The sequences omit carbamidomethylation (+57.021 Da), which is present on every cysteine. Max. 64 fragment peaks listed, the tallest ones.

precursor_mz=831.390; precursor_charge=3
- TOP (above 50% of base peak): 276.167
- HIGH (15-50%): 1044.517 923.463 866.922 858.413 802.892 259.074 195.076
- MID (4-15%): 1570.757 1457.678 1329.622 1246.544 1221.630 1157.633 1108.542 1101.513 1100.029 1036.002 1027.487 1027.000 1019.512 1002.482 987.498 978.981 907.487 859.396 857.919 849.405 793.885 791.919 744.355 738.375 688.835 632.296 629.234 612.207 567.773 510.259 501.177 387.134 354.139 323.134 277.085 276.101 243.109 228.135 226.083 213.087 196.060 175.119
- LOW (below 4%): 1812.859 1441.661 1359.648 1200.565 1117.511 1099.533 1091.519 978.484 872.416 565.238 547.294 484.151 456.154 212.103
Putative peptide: EM[Oxidation]QNQLQEVLEDLETERDTR
Est. probability: 0.99
Bond coverage: 14 of 19 | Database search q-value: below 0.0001 | From protein: Myosin motor domain-containing protein (DPMN_026642, A0A9D4RDQ0) | Residues: 1008-1027 | Taxon: Dreissena polymorpha | Measured neutral mass: 2491.148 Da | Order not fixed by the main ion series: E1-M2, L13-E16, R17-D18
Ion assignments: 175.119 [y1], 213.087 [b2-64], 243.109 [int QN], 259.074 [b2-18], 276.101 [int M[Oxidation]Q], 276.167 [y2], 277.085 [b2], 387.134 [b3-18], 501.177 [b4-18], 510.259 [y8^2+], 547.294 [y4], 567.773 [y9^2+], 629.234 [b5-18], 632.296 [y10^2+], 688.835 [y11^2+], 738.375 [y12^2+], 793.885 [y13-18^2+], 802.892 [y13^2+], 857.919 [y14-18^2+], 858.413 [y14-17^2+], 866.922 [y14^2+], 923.463 [y15^2+], 978.484 [y16-18^2+], 978.981 [y16-17^2+], 987.498 [y16^2+], 1002.482 [y8-17], 1019.512 [y8], 1036.002 [y17-17^2+], 1044.517 [y17^2+], 1099.533 [y18-18^2+], 1100.029 [y18-17^2+], 1108.542 [y18^2+], 1117.511 [y9-17], 1246.544 [y10-17], 1359.648 [y11-17]

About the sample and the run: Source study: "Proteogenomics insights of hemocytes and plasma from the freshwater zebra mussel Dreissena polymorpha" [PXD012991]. Taxonomy: Dreissena polymorpha. Proteolysis was carried out with trypsin. Spectra from Q Exactive.